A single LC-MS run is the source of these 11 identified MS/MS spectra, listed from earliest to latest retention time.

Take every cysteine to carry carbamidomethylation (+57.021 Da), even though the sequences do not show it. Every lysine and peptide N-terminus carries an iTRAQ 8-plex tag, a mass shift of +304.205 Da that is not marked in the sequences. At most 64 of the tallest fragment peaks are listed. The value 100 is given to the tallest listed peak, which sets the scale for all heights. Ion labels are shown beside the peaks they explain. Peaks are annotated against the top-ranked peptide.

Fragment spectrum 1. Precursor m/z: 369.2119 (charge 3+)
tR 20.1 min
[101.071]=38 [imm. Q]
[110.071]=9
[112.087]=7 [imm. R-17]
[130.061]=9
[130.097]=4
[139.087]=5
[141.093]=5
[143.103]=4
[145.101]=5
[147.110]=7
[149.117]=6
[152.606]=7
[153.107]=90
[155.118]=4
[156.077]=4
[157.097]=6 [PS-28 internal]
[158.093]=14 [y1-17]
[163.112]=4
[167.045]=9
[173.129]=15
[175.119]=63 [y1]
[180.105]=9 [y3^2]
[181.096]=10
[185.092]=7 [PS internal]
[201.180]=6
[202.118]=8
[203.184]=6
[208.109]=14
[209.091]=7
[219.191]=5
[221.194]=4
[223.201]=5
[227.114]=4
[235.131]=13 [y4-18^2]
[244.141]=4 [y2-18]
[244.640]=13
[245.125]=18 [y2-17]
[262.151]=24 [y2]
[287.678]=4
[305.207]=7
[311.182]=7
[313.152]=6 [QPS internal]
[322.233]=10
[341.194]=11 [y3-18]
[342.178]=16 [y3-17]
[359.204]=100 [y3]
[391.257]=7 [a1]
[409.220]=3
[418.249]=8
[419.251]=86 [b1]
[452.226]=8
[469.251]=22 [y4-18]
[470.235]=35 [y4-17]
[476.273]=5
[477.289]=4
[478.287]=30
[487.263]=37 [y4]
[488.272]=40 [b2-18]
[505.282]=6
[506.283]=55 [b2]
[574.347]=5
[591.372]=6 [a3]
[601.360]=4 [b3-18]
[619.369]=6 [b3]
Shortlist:
1. NSLQPSR (99%)
PTMs: only the fixed ones; Formula: C39[13C]7H80N15[15N]O15; Calculated monoisotopic mass: 1104.6194 Da; Error: -5.0 ppm

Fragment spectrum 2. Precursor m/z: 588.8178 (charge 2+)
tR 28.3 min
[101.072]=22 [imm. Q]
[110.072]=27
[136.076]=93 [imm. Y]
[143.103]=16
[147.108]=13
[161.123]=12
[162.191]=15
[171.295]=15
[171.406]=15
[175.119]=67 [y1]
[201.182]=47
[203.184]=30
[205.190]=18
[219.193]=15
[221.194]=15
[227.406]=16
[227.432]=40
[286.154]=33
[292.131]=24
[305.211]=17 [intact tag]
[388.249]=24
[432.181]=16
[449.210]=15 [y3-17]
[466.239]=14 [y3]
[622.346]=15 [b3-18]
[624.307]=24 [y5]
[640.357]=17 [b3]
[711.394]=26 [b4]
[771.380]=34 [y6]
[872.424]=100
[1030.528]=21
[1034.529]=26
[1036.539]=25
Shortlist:
1. TFSAYQR (95%)
PTMs: only the fixed ones; Formula: C46[13C]7H81N14[15N]O15; Calculated monoisotopic mass: 1175.6242 Da; Error: -2.7 ppm

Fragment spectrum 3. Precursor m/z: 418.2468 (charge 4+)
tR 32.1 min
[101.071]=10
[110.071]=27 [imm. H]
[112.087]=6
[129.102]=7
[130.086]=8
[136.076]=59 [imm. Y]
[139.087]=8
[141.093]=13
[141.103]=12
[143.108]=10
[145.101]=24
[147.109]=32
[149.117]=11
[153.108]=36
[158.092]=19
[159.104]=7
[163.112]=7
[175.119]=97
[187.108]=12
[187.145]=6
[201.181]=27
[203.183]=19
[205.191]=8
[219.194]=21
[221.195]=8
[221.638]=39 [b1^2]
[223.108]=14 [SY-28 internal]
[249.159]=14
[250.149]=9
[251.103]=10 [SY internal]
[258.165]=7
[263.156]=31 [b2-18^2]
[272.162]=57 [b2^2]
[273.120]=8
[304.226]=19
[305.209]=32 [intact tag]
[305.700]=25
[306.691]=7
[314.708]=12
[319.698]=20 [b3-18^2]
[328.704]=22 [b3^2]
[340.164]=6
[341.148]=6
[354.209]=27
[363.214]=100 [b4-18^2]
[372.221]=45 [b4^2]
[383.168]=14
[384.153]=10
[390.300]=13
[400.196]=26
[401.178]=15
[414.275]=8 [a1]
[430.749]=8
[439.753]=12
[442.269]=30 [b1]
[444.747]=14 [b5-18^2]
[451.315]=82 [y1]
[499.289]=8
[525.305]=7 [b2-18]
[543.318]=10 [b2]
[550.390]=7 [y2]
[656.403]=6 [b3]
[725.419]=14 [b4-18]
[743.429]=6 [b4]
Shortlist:
1. HTLSYVDVK (99%)
PTMs: only the fixed ones; Formula: C62[13C]14H124N18[15N]2O21; Calculated monoisotopic mass: 1668.9660 Da; Error: -4.7 ppm

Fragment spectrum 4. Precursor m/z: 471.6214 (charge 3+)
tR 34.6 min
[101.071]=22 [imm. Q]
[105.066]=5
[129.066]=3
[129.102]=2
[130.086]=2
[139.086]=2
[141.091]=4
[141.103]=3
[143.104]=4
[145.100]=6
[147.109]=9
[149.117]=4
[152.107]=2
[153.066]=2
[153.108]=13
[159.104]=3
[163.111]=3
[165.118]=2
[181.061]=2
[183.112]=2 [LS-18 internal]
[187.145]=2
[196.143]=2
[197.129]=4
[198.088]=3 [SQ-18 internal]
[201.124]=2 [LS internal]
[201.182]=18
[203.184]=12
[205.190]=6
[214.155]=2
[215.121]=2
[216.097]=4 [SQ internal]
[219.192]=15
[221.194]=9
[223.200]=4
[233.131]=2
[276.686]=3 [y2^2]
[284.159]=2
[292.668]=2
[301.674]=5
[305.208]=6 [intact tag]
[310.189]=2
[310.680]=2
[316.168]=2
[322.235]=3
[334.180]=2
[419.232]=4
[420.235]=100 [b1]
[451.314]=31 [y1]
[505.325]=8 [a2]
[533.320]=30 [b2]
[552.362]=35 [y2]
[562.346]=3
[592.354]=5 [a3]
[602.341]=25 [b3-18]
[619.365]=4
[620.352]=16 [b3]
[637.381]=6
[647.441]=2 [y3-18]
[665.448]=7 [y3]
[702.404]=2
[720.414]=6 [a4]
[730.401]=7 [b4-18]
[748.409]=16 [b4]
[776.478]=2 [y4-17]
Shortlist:
1. DLSQLTK (95%)
PTMs: only the fixed ones; Formula: C48[13C]14H109N15[15N]2O19; Calculated monoisotopic mass: 1411.8496 Da; Error: -5.1 ppm

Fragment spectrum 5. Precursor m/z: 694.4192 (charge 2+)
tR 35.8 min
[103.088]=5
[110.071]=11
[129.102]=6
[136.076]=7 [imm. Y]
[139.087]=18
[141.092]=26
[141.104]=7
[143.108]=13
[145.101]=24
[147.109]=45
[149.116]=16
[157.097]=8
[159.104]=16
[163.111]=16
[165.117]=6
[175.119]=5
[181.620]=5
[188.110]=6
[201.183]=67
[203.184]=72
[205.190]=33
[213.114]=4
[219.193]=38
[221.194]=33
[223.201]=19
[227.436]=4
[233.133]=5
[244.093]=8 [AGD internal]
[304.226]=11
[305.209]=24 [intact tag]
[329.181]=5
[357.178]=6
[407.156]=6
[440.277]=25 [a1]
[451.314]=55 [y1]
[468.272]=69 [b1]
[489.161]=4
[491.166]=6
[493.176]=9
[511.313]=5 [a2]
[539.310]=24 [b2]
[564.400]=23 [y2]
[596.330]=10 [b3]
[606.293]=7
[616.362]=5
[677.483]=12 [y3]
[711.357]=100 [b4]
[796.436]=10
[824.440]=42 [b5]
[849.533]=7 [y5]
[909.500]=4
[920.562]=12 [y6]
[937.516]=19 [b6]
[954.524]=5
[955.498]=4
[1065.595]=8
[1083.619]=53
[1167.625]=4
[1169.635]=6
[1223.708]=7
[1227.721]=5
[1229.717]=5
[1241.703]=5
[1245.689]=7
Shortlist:
1. YAGDIIK (99%)
PTMs: only the fixed ones; Formula: C50[13C]14H106N14[15N]2O17; Calculated monoisotopic mass: 1386.8332 Da; Error: -6.8 ppm

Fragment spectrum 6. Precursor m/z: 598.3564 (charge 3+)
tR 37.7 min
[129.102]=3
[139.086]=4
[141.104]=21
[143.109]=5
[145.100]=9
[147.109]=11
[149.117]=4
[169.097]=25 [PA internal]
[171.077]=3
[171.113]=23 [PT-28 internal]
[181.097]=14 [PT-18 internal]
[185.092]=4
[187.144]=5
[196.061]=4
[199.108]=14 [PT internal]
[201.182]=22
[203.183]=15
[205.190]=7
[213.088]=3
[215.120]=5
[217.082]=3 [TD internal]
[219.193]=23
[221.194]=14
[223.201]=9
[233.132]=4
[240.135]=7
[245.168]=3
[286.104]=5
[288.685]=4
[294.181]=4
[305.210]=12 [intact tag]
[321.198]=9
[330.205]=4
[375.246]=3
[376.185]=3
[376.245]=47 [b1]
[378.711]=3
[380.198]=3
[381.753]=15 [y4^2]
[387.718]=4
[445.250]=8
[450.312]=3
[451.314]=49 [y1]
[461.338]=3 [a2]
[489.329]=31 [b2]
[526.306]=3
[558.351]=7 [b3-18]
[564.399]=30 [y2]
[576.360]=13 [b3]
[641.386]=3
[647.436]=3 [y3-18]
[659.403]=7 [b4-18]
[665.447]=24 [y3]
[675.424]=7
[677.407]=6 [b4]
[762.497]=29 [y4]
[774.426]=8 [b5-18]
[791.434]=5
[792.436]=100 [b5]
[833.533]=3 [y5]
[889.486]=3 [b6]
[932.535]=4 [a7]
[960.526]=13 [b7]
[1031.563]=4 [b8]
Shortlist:
1. ALSTDPAAPTLK (99%)
PTMs: only the fixed ones; Formula: C66[13C]14H137N19[15N]2O24; Calculated monoisotopic mass: 1792.0556 Da; Error: -4.6 ppm

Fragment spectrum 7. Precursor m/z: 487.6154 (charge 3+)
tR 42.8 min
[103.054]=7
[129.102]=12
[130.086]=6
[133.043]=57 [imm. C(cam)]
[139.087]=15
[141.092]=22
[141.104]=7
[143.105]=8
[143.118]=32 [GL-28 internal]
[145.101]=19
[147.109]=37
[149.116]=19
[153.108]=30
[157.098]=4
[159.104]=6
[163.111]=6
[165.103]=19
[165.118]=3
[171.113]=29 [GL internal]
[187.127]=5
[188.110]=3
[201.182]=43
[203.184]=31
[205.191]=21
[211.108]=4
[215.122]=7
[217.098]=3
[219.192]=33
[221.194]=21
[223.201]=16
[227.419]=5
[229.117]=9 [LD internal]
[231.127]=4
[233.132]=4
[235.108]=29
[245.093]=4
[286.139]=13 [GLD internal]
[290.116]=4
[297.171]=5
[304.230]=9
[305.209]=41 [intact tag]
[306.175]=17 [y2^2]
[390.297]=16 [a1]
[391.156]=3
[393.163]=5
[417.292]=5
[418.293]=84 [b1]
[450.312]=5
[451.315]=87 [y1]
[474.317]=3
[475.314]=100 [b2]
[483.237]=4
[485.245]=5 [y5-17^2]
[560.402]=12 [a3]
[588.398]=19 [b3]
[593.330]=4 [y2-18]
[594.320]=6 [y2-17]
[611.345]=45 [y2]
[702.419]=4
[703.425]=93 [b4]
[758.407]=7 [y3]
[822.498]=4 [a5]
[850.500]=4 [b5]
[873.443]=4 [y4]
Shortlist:
1. IGLDFCK (99%)
PTMs: only the fixed ones; Formula: C52[13C]14H109N15[15N]2O17S; Calculated monoisotopic mass: 1459.8318 Da; Error: -5.1 ppm

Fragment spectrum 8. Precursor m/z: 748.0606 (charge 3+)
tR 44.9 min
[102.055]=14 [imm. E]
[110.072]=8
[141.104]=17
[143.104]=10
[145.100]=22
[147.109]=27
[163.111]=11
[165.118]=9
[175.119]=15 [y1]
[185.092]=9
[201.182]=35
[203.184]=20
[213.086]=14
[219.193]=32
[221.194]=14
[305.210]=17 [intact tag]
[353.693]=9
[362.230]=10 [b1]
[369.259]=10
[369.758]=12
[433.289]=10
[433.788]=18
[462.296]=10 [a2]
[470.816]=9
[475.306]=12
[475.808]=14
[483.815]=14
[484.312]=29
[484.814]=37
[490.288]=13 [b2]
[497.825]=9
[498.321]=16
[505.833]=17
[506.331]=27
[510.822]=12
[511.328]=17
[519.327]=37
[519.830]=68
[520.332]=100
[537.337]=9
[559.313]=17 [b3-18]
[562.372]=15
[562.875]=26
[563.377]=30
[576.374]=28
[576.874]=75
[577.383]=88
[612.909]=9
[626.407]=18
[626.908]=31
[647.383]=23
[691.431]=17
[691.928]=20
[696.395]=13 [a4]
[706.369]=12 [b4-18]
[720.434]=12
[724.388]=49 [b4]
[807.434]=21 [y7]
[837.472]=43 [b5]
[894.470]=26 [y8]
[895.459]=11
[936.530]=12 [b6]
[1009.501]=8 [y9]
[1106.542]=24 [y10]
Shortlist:
1. GQSFLVEAPDSPATVTYR (99%)
PTMs: only the fixed ones; Formula: C93[13C]7H156N25[15N]O32; Calculated monoisotopic mass: 2241.1584 Da; Error: +0.7 ppm

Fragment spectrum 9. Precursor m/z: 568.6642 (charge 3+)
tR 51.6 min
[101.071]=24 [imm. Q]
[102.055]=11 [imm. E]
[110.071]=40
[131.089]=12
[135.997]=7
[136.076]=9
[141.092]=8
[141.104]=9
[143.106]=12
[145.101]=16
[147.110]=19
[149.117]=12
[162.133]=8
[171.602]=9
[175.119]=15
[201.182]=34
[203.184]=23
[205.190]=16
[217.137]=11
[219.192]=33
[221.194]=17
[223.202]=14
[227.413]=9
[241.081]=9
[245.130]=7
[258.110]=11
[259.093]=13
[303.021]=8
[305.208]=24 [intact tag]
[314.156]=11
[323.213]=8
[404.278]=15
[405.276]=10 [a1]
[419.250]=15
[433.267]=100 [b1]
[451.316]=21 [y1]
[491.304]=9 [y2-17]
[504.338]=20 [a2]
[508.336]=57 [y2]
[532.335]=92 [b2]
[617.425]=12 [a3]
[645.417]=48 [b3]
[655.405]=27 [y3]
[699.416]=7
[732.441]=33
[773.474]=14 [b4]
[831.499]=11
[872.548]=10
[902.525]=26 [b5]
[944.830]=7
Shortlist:
1. QVIQEFFGK (99%)
PTMs: only the fixed ones; Formula: C66[13C]14H126N18[15N]2O20; Calculated monoisotopic mass: 1702.9868 Da; Error: -9.4 ppm

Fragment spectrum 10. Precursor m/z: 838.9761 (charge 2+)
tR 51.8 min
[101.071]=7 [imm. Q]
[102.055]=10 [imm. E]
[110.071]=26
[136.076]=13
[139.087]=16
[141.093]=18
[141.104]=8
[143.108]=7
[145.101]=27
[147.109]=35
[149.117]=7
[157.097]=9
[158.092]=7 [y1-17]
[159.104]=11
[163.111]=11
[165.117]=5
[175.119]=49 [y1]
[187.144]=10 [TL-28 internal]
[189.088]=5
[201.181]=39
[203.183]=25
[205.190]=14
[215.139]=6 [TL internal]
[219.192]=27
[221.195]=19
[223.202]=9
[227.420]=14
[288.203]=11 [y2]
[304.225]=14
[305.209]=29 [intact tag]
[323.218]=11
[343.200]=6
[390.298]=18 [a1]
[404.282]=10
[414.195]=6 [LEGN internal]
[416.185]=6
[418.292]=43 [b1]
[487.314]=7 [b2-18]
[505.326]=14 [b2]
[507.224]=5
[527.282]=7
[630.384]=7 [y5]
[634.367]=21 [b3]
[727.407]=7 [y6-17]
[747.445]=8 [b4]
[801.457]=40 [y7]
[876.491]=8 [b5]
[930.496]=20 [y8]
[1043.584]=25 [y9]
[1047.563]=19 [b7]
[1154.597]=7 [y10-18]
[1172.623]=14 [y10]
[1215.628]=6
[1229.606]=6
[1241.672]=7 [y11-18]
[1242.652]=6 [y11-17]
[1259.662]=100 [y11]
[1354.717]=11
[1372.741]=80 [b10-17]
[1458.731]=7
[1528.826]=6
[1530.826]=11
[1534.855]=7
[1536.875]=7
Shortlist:
1. ISELEGNLQTLR (99%)
PTMs: only the fixed ones; Formula: C65[13C]7H125N20[15N]O24; Calculated monoisotopic mass: 1675.9412 Da; Error: -2.1 ppm

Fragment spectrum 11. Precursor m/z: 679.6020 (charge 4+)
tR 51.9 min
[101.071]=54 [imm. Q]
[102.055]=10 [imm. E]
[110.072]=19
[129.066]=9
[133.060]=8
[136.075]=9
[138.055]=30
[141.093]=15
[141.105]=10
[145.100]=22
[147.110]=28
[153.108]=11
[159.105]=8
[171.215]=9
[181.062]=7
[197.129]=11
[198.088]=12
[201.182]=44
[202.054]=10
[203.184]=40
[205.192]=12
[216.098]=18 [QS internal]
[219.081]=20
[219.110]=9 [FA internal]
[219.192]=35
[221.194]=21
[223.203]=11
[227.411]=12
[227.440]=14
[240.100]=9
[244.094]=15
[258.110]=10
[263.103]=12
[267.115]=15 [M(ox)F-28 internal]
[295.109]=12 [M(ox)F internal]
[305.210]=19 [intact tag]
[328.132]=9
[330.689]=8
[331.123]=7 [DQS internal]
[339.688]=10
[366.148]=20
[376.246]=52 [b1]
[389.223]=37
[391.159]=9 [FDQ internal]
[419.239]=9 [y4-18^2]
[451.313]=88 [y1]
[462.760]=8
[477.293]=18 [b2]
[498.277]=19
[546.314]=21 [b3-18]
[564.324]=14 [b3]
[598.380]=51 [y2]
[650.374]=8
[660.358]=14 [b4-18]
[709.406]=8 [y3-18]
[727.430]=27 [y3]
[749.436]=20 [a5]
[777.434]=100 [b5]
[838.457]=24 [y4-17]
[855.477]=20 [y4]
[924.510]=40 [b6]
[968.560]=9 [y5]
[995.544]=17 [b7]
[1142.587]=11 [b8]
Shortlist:
1. ATSNVFAM(ox)FDQSQIQEFK (99%)
PTMs: oxidation on M8; Formula: C107[13C]14H187N29[15N]2O37S; Calculated monoisotopic mass: 2714.3835 Da; Error: -1.7 ppm

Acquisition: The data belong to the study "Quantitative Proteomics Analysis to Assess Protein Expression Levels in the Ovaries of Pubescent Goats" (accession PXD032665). The specimen is from Capra hircus. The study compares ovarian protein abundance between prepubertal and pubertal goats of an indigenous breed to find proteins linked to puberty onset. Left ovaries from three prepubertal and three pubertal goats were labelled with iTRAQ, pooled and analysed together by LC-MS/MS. Experimental condition: strain: Anhui white goat; material: ovary; itraq mix: prepubertal and pubertal ovaries. Digest: trypsin. Acquisition instrument: Q Exactive HF.